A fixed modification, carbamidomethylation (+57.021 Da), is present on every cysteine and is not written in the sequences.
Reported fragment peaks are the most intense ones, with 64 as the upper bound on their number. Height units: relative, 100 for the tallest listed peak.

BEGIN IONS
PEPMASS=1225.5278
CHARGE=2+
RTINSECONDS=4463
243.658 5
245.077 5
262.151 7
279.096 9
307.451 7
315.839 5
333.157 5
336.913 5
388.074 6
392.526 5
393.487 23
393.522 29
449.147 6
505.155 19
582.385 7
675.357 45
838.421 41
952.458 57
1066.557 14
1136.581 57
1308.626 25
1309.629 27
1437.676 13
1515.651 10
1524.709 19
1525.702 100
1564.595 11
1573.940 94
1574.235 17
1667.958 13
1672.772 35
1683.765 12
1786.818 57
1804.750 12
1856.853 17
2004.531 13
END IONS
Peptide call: EDYDAANFSEGDALNYGGWLSR (prob. 90%)
Molecular formula: C107H148N28O39 | Calculated monoisotopic mass: 2449.0458 Da | Error: -2.0 ppm | Explained intensity: 41% | Backbone bonds with an ion: 10 of 21 | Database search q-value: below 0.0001 | Observed mass: 2449.041 Da
Explained peaks: 245.077 b2, 262.151 y2, 333.157 int(ANF), 505.155 b4-H2O, 675.357 y6, 838.421 y7, 952.458 y8, 1136.581 y10, 1308.626 y12, 1309.629 y12 iso1, 1437.676 y13, 1524.709 y14, 1856.853 y17

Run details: organism=Schistosoma mansoni. Experimental condition: material: esophageal fragment of adult worm; time: adult, 45 days after mouse infection. Peptides were produced with trypsin as the protease. The mass spectrometer was Q Exactive HF.